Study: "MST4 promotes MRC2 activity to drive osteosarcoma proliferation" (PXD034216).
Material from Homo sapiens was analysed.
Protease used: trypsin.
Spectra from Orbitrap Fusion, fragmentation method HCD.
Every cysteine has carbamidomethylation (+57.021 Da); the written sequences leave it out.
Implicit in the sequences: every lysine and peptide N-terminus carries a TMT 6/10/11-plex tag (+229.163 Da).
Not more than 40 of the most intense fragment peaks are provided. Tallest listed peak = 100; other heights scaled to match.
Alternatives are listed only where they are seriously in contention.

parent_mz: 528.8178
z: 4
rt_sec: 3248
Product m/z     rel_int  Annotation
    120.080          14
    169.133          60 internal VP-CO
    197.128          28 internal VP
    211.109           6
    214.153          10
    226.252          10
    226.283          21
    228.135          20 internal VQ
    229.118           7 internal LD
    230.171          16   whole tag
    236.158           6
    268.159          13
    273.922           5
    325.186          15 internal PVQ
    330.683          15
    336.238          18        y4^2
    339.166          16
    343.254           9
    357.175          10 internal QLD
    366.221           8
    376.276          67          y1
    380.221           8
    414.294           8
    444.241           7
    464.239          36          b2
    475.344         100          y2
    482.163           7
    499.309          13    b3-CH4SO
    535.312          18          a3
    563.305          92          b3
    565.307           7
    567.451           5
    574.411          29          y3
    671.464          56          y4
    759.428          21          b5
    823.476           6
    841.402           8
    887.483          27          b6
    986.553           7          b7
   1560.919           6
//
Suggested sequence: SM[+15.9949]VPVQVQLDVPVVK
Estimated probability: 99%
Also possible: -
Formula: C90[13C]8H168N20[15N]2O26S; Calculated mass: 2111.2430 Da; Backbone bonds with an ion: 9 of 14; Protein match: Regulator of chromosome condensation (RCC1, P18754); Location: 162-176; Organism: Homo sapiens; Precursor neutral mass: 2111.242 Da